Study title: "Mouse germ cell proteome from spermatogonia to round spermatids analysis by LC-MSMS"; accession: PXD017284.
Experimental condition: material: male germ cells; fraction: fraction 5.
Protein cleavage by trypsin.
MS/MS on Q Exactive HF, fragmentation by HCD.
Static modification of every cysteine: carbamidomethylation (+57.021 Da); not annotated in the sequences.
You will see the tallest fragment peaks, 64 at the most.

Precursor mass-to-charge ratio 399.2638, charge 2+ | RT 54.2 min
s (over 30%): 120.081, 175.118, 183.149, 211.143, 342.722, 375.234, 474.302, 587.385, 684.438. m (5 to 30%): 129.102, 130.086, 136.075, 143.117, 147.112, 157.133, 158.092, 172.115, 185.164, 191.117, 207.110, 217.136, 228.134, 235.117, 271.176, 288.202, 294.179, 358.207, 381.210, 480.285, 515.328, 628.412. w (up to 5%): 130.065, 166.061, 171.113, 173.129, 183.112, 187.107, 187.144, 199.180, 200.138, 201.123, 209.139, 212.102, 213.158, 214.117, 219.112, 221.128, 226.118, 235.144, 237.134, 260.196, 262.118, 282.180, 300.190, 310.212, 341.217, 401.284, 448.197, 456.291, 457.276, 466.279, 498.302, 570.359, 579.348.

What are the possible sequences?
LPLVSLR
Probability correct: 99%

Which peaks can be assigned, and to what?
y1-NH3	158.092
int SL-CO	173.129
y1	175.118
int SL-H2O	183.112
a2	183.149
int LV-CO	185.164
int VS	187.107
int SL	201.123
b2	211.143
int LV	213.158
y2-NH3	271.176
int LVS-H2O	282.180
y2	288.202
int LVS	300.190
int PLV	310.212
y6^2+	342.722
y3-NH3	358.207
y3	375.234
y4-H2O	456.291
y4-NH3	457.276
y4	474.302
y5-NH3	570.359
y5	587.385
y6	684.438

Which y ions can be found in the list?
y1, y2, y3, y4, y5 and y6.

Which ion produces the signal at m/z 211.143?
m/z 211.143 is labelled b2, which refers to the first 2 residues (LP), charge 1+.

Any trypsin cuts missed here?
No, none.